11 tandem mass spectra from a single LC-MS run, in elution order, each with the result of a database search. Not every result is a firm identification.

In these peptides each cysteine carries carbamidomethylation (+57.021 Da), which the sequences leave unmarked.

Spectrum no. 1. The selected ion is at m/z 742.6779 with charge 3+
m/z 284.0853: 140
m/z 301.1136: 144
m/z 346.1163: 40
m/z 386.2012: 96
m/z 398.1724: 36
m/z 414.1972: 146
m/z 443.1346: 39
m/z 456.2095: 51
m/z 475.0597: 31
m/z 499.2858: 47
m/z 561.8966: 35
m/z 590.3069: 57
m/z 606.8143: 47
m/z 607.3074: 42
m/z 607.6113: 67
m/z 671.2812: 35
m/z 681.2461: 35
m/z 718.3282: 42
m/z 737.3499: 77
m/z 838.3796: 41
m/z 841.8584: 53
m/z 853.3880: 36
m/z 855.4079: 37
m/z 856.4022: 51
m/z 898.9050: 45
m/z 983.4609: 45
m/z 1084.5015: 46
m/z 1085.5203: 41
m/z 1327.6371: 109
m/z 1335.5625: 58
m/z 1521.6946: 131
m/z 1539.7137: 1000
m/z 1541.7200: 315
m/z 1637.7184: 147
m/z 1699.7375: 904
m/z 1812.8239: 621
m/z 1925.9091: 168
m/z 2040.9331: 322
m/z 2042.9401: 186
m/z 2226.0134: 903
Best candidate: GQDILCPDDKTQHENAATGR
Confidence: 99%
Could also be: none
Molecular formula: C89H144N30O35S
Intensity explained: 80%
Order not shown by the fragments: G1-Q2, P7-D8, H13-E14, N15-R20
Matched peaks:
855.4079 → y8
983.4609 → y9
1084.5015 → y10
606.8143 → y11^2
1327.6371 → y12
1539.7137 → y14
1699.7375 → y15
1812.8239 → y16
1925.9091 → y17
2040.9331 → y18
301.1136 → b3
414.1972 → b4
1637.7184 → b14
838.3796 → y8-NH3
1521.6946 → y14-H2O
841.8584 → y15-NH3^2
284.0853 → b3-NH3
386.2012 → a4
2226.0134 → precursor
456.2095 → internal PDDK

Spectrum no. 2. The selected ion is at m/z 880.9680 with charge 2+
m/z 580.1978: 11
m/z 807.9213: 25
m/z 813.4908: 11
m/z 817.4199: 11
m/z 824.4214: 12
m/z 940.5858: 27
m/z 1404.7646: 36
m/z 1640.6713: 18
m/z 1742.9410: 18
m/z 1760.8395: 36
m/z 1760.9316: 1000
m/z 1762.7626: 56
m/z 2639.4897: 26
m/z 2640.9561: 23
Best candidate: IQDWYDKKGPAAIQK
Confidence: 90%
Could also be: none
Molecular formula: C81H125N21O23
Intensity explained: 84%
Order not shown by the fragments: Q2-D3, W4-D6, K7-Q14
Matched peaks:
940.5858 → y9
1404.7646 → y12
824.4214 → y14^2
807.9213 → b14^2
1760.9316 → precursor

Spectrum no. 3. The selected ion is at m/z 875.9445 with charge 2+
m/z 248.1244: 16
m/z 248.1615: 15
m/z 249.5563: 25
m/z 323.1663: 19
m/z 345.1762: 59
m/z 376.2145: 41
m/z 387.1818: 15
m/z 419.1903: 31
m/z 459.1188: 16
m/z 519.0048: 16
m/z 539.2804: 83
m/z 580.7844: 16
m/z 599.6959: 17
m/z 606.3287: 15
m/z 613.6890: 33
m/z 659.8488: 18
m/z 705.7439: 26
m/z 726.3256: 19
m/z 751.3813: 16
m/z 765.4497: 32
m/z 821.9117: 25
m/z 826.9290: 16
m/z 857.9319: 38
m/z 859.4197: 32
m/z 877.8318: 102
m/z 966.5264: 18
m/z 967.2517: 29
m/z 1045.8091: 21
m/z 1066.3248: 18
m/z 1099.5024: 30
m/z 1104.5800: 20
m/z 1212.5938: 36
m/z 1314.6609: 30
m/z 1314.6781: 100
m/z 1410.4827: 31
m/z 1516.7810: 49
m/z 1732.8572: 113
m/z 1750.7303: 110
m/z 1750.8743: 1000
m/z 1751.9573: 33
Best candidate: SFTTPNHNSLIYQTK
Confidence: 99%
Could also be: none
Molecular formula: C78H119N21O25
Intensity explained: 60%
Order not shown by the fragments: S1-F2, P5-H7, N8-S9, T14-K15
Matched peaks:
248.1615 → y2
376.2145 → y3
539.2804 → y4
765.4497 → y6
966.5264 → y8
1314.6781 → y11
1516.7810 → y13
1099.5024 → b10
1212.5938 → b11
419.1903 → b4-H2O
1750.8743 → precursor

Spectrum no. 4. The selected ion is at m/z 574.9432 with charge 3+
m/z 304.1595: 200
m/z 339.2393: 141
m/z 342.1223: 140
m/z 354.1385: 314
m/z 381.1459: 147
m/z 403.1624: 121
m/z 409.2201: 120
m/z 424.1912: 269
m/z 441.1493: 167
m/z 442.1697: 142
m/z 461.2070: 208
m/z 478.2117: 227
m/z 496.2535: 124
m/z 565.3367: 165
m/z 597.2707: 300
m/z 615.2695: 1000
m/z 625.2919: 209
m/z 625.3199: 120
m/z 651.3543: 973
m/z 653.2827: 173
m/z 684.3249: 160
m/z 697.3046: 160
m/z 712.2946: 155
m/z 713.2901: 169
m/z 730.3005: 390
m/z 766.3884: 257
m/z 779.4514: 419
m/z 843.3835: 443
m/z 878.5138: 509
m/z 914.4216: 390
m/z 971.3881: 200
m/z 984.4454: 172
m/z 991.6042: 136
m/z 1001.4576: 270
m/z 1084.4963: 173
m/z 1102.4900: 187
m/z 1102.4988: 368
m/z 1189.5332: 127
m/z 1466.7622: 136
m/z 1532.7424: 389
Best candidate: SLLGYSTSALDHTDDK
Confidence: 99%
Could also be: none
Molecular formula: C73H115N19O29
Intensity explained: 37%
Order not shown by the fragments: S1-Y5, T13-K16
Matched peaks:
478.2117 → y4
615.2695 → y5
730.3005 → y6
843.3835 → y7
914.4216 → y8
1001.4576 → y9
1102.4988 → y10
1189.5332 → y11
712.2946 → y6-H2O
1084.4963 → y10-H2O
354.1385 → internal DHT

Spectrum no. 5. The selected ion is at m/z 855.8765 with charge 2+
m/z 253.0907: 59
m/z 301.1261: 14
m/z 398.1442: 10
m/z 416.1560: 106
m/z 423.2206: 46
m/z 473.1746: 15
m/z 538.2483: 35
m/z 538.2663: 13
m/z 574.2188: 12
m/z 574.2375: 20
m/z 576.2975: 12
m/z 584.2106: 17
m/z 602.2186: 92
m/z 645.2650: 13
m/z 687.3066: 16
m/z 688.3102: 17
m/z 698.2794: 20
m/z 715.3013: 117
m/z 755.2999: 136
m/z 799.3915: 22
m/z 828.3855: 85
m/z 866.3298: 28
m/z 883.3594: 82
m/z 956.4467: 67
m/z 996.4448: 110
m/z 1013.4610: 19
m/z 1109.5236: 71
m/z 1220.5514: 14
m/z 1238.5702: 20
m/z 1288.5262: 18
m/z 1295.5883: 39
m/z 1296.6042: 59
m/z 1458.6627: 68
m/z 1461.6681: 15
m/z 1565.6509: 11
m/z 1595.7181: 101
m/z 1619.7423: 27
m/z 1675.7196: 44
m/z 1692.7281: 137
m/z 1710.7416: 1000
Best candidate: DHYGELLQGCDFEK
Confidence: 99%
Could also be: none
Molecular formula: C74H107N19O26S
Intensity explained: 86%
Order not shown by the fragments: F12-K14
Matched peaks:
423.2206 → y3
538.2483 → y4
698.2794 → y5
755.2999 → y6
883.3594 → y7
996.4448 → y8
1109.5236 → y9
1238.5702 → y10
1295.5883 → y11
1458.6627 → y12
1595.7181 → y13
253.0907 → b2
416.1560 → b3
473.1746 → b4
602.2186 → b5
715.3013 → b6
828.3855 → b7
956.4467 → b8
1013.4610 → b9
1288.5262 → b11
866.3298 → y7-NH3
1220.5514 → y10-H2O
398.1442 → b3-H2O
584.2106 → b5-H2O
687.3066 → a6
1710.7416 → precursor
301.1261 → internal HY

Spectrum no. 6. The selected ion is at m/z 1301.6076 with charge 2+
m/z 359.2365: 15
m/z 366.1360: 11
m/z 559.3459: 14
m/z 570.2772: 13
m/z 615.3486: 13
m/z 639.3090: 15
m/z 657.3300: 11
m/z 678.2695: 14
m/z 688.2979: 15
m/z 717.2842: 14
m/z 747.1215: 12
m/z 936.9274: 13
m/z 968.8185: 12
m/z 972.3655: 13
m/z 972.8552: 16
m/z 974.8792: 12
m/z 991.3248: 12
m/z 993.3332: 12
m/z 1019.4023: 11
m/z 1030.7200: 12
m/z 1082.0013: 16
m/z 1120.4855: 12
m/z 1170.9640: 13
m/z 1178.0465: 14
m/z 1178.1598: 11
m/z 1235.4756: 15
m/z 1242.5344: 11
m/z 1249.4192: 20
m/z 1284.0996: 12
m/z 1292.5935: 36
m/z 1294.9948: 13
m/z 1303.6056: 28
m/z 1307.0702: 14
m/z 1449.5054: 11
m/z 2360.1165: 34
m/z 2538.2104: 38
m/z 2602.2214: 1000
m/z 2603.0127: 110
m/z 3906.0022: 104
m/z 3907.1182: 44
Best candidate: IEQAQSWM[Oxidation]ENPTIDDGGVGQAAIR
Confidence: 60%
Could also be: none
Matched peaks:
359.2365 → y3
615.3486 → y6
2360.1165 → y22
570.2772 → b5
657.3300 → b6
639.3090 → b6-H2O
1292.5935 → precursor-H2O^2

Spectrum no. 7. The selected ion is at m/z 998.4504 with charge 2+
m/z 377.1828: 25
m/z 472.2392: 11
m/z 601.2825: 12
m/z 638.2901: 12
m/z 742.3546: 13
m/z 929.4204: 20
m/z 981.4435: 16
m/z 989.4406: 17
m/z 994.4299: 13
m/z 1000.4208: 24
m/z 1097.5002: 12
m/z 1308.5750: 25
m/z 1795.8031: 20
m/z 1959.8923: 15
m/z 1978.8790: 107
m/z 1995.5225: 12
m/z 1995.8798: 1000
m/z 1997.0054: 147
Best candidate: AETGLESFTMGMNHLSDR
Confidence: 90%
Could also be: none
Molecular formula: C82H130N24O30S2
Intensity explained: 75%
Order not shown by the fragments: A1-E2, T3-L5, F8-M10, G11-L15, S16-R18
Matched peaks:
377.1828 → y3
929.4204 → y8
1308.5750 → y11
1795.8031 → y16
472.2392 → b5
601.2825 → b6
989.4406 → precursor-H2O^2
1995.8798 → precursor

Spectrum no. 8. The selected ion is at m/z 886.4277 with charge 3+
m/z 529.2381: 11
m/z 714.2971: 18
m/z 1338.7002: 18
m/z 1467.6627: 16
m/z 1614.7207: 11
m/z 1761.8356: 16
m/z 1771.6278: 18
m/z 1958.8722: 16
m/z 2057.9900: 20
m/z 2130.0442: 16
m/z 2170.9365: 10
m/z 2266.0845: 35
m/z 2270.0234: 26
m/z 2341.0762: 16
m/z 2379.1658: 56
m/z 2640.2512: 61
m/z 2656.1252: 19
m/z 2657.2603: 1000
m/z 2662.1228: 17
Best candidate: YDLHADIAAVCHTFTENPDVALGK
Confidence: 90%
Could also be: none
Molecular formula: C117H177N31O38S
Intensity explained: 86%
Order not shown by the fragments: Y1-D2, D6-T13, T15-N17, P18-D19, A21-K24
Matched peaks:
2057.9900 → y19
2266.0845 → y21
2379.1658 → y22
529.2381 → b4
1467.6627 → b13
1614.7207 → b14
1958.8722 → b17
2170.9365 → b19
2270.0234 → b20
2657.2603 → precursor

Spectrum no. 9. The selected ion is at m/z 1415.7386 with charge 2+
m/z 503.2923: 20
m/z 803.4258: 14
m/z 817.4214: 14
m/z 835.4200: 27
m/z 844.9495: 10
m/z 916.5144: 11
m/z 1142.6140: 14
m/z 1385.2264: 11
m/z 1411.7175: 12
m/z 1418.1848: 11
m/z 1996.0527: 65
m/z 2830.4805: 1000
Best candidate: YTILSQEPPLPSPNMFVINSVTGGIR
Confidence: 60%
Could also be: none
Matched peaks:
503.2923 → y5
803.4258 → y8
916.5144 → y9
844.9495 → y16^2
1996.0527 → y19
835.4200 → b7
1142.6140 → b10
817.4214 → b7-H2O
2830.4805 → precursor

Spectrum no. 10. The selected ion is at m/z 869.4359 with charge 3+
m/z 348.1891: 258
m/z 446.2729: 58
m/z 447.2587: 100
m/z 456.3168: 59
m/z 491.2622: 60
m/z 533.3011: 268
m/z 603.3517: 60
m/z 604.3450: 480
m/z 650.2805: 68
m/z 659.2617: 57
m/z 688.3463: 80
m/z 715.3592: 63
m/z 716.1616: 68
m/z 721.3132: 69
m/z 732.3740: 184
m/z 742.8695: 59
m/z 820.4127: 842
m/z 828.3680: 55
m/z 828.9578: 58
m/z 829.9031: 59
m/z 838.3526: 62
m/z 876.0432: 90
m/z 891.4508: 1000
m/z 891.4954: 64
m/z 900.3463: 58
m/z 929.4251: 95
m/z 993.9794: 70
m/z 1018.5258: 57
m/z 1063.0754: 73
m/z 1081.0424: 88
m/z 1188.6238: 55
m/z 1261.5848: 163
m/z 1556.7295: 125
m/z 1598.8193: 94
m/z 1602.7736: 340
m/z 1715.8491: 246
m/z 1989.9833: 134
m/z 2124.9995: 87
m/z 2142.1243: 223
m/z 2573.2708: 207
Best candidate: IYAVGVGDIEDELNNLASEASTVAR
Confidence: 90%
Could also be: none
Molecular formula: C111H180N30O42
Intensity explained: 62%
Order not shown by the fragments: I1-A3, G5-V6, G7-E12, L13-N15, S18-E19, T22-R25
Matched peaks:
446.2729 → y4
533.3011 → y5
604.3450 → y6
820.4127 → y8
891.4508 → y9
348.1891 → b3
447.2587 → b4
603.3517 → b6
1261.5848 → b12
1602.7736 → b15
1715.8491 → b16
715.3592 → y7-H2O
993.9794 → y19-NH3^2

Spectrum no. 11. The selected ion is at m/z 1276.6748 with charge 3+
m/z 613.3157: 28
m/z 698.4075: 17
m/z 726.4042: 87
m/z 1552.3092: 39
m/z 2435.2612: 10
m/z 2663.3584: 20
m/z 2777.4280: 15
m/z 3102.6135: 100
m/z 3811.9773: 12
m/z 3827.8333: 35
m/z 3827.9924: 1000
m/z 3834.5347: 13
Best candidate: LQEIEIPTQLDIPEFTILGFHTVPATTVSFDDIK
Confidence: 60%
Could also be: none
Matched peaks:
2663.3584 → y24
3102.6135 → y28
613.3157 → b5
726.4042 → b6
2435.2612 → b21
698.4075 → a6
3827.9924 → precursor

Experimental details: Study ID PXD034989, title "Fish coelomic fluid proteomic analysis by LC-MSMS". Proteolytic enzyme: trypsin. The measurements were made on timsTOF Pro.